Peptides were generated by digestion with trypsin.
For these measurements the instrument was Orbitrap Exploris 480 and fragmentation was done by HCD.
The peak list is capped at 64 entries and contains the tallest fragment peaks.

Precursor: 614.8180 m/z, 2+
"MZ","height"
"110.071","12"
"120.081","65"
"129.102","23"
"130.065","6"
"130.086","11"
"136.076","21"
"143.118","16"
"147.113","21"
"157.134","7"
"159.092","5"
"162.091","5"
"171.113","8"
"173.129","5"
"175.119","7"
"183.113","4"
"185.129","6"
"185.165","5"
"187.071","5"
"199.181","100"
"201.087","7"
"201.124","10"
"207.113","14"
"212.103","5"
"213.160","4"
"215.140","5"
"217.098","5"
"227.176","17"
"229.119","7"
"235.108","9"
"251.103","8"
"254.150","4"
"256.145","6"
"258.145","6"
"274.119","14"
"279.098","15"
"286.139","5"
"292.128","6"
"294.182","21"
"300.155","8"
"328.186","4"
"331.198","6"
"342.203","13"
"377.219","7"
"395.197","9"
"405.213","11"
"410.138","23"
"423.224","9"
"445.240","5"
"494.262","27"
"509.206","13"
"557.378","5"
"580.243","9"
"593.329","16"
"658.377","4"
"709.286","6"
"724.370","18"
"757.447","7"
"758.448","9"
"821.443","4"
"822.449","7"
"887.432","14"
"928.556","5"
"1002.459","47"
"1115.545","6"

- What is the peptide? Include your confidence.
  LIDYMVAEFK
Confidence in the match: very strong

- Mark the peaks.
  a2 (199.181), imm(F) (120.081), y8 (1002.459), y4 (494.262), y1-H2O (129.102), int. DYM (410.138), y2 (294.182), imm(Y) (136.076), y1 (147.113), y6 (724.370), b2 (227.176), y5 (593.329), int. VA-CO (143.118), int. DY (279.098), y7 (887.432), b3 (342.203), int. DYMV (509.206), y3-H2O (405.213), y1-NH3 (130.086), int. ID-CO (201.124), y3 (423.224), int. DY-CO (251.103), int. VA (171.113), int. VAE (300.155), int. ID (229.119), int. AE (201.087), y9 (1115.545)

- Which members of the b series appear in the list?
  b2 and b3.

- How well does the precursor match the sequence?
  By calculation the m/z is 614.8177, which means an error of +0.4 ppm.

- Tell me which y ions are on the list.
  y1, y2, y3, y4, y5, y6, y7, y8 and y9.

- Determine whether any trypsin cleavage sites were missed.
  It has none.